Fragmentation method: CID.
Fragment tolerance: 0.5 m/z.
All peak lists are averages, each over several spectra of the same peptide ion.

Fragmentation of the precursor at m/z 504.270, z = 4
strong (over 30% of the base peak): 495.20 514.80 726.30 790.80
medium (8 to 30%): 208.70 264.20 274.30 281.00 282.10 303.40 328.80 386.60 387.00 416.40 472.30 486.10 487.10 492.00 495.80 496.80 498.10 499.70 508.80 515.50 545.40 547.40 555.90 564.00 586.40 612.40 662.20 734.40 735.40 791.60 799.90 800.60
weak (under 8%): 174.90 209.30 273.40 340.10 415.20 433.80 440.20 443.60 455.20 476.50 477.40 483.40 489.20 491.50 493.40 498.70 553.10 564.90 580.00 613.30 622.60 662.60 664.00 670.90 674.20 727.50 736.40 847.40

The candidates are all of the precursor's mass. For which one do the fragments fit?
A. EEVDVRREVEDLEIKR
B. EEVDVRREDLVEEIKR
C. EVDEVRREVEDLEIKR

Option B.

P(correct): 99%
Marked peaks: 514.80 y12³⁺, 790.80 b13-H2O²⁺, 726.30 b12-H2O²⁺, 799.90 b13²⁺, 208.70 y3²⁺, 555.90 b9-H2O²⁺, 612.40 b10-H2O²⁺, 303.40 y2, 416.40 y3, 545.40 y4, 670.90 b11²⁺, 455.20 b4-H2O, 340.10 b3-H2O